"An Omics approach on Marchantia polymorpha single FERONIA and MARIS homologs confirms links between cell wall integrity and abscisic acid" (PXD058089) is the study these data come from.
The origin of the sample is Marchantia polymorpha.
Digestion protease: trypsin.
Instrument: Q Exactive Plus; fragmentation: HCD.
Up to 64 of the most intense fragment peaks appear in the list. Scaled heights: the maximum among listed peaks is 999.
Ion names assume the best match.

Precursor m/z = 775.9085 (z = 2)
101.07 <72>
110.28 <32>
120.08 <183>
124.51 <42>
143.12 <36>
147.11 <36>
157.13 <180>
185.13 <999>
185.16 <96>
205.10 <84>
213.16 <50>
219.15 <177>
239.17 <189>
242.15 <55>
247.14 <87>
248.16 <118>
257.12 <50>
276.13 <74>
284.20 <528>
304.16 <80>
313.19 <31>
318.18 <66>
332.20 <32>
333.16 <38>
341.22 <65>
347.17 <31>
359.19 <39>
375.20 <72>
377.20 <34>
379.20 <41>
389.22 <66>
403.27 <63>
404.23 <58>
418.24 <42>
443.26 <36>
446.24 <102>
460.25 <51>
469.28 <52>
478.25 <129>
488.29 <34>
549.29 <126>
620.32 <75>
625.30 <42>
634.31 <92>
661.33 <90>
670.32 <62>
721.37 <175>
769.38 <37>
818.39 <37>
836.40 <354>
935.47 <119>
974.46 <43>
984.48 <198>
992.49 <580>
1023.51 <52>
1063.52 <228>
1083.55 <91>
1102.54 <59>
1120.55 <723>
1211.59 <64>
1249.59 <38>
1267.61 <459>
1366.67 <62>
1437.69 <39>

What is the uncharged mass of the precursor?
1549.802 Da, from (m/z − 1.00728) × 2.

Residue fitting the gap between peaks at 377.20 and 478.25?
Delta = 101.05; match: threonine (T) (residue mass 101.05).

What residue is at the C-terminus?
Residue: lysine (K).

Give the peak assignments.
147.11 (y1 +K), 248.16 (y2 +T), 377.20 (y3 +E), 478.25 (y4 +T), 549.29 (y5 +A), 620.32 (y6 +A), 721.37 (y7 +T), 836.40 (y8 +D), 935.47 (y9 +V), 992.49 (y10 +G), 1063.52 (y11 +A), 1120.55 (y12 +G), 1267.61 (y13 +F), 634.31 (y13²⁺), 1366.67 (y14 +V), 185.13 (b2 +IA), 284.20 (b3 +V), 488.29 (b5 +FG), 359.19 (y3-H2O), 818.39 (y8-H2O), 1102.54 (y12-H2O), 625.30 (y13-H2O²⁺), 157.13 (a2), 205.10 (internal FG), 219.15 (internal VF-CO), 247.14 (internal VF), 276.13 (internal FGA), 304.16 (internal VFG), 318.18 (internal AVF), 333.16 (internal FGAG), 375.20 (internal AVFG), 120.08 (Imm-F)

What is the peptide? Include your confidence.
IAVFGAGVDTAATETK - near certain